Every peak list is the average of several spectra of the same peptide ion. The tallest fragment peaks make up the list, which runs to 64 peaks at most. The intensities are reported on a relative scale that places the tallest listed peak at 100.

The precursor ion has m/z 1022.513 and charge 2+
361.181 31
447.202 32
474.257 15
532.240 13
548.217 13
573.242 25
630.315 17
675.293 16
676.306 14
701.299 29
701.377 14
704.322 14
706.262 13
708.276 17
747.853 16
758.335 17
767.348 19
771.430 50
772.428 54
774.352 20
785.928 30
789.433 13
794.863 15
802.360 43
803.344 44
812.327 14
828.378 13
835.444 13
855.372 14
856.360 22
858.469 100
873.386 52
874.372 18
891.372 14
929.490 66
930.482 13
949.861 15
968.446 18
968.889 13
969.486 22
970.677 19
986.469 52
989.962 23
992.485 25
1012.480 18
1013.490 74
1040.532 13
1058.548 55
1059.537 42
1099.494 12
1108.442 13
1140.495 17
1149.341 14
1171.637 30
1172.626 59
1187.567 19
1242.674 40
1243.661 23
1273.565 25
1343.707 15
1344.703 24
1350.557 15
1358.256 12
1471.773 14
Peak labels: 361.181: y3, 474.257: y4, 573.242: b6, 701.299: b7, 771.430: y7, 774.352: a8, 785.928: y15++, 802.360: b8, 855.372: b9-H2O, 856.360: b9-NH3, 858.469: y8, 873.386: b9, 929.490: y9, 930.482: y9 iso1, 968.446: b10-H2O, 969.486: b10-NH3, 986.469: b10, 1013.490: p-H2O++, 1040.532: y10-H2O, 1058.548: y10, 1059.537: y10 iso1, 1171.637: y11, 1242.674: y12, 1243.661: y12 iso1, 1273.565: b13, 1343.707: y13, 1344.703: y13 iso1, 1471.773: y14
Candidate: EDASAVQTAIEASPVTIGER
How sure: 99%
Mods: none
Molecular formula: C85H142N24O34
Calculated mass: 2043.0120 Da

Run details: Species: Zea mays. Fragment ions were generated by CID.